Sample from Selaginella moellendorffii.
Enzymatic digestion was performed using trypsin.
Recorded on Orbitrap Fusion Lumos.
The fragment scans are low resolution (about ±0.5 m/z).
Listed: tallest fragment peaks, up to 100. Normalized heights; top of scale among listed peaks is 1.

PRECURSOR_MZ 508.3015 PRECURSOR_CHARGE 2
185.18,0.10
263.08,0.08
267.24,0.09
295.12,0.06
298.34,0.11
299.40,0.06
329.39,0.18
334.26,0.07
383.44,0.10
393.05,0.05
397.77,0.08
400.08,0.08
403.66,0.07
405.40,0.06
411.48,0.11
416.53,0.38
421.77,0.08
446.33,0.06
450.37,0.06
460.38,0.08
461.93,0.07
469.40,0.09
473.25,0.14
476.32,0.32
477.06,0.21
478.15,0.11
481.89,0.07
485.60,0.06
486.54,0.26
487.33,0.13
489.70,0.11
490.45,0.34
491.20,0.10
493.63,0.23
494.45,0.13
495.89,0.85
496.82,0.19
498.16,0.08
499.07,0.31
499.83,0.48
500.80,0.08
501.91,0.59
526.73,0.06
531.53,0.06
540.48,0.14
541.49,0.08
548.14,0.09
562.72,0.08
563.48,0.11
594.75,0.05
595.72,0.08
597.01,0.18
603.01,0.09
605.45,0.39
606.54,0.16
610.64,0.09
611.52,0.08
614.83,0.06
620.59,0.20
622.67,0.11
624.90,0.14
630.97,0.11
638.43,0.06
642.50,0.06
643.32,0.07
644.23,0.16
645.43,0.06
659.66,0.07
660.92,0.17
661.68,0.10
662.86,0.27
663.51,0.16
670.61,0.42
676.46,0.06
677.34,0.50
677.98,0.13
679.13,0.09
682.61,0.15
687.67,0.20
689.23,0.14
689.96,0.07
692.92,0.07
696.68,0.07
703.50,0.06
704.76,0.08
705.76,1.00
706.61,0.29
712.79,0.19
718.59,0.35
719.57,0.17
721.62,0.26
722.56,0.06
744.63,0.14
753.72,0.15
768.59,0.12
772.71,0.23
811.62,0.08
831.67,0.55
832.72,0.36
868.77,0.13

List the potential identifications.
AILLEFGPR (0.99)

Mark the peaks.
185.18 b2; 298.34 b3; 329.39 y3; 411.48 b4; 416.53 y7 2+; 476.32 y4; 540.48 b5; 605.45 y5; 606.54 y5 M+1; 687.67 b6; 718.59 y6; 719.57 y6 M+1; 744.63 b7; 831.67 y7; 832.72 y7 M+1

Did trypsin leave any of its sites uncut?
Count: 0.

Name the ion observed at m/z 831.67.
The peak at m/z 831.67 belongs to y7, i.e. the last 7 residues (LLEFGPR), charge 1+.

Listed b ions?
b2, b3, b4, b5, b6 and b7.